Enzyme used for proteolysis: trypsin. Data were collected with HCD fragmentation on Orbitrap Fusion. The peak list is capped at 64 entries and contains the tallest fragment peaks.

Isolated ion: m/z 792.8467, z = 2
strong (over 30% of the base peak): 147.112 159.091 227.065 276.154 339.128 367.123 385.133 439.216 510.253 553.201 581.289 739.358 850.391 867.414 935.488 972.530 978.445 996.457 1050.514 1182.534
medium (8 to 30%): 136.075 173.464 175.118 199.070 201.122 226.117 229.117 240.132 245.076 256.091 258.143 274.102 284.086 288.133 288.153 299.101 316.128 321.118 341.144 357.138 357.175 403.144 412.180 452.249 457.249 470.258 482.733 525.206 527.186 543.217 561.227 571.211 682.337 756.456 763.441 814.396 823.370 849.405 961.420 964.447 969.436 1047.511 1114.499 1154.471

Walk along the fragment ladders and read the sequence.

Precursor (2+) at m/z 792.8467: neutral mass 1583.679 Da.

From a start of water plus a proton (19.018), the y ions read from the C-terminal end:
y1 147.112: +128.094 = K
y2 276.154: +129.042 = E
y3 439.216: +163.062 = Y
y4 510.253: +71.037 = A
y5 581.289: +71.036 = A
y6 682.337: +101.048 = T
y7 739.358: +57.021 = G
y8 867.414: +128.056 = Q
y9 996.457: +129.043 = E
y10 1182.534: +186.077 = W
What is left from the last y ion to MH+: 402.15 = an unassigned stretch

From the N-terminus, the b series, with one proton (1.007) as its origin:
b2 245.076: +244.069 = a mass that would fit D + E, or M(+15.99) + P
b4 403.144: +158.068 = a mass that would fit A + S, or G + T

Partial sequence: <244.069><158.068>WEQGTAAYEK.

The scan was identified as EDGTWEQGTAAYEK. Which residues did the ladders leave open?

244.069: ED, 244.070 by calculation
158.068: GT, 158.069 by calculation
Calculated mass 1583.674 Da; observed 1583.679 Da.

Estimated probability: 0.99
Annotated peaks: 136.075 -> immonium Y, 147.112 -> y1+, 159.091 -> immonium W, 227.065 -> b2-H2O+, 245.076 -> b2+, 258.143 -> y2-H2O+, 274.102 -> a3+, 276.154 -> y2+, 284.086 -> b3-H2O+, 288.133 -> TW internal, 316.128 -> WE internal, 385.133 -> b4-H2O+, 403.144 -> b4+, 439.216 -> y3+, 510.253 -> y4+, 571.211 -> b5-H2O+, 581.289 -> y5+, 682.337 -> y6+, 739.358 -> y7+, 849.405 -> y8-H2O+, 850.391 -> y8-NH3+, 867.414 -> y8+, 978.445 -> y9-H2O+, 996.457 -> y9+, 1182.534 -> y10+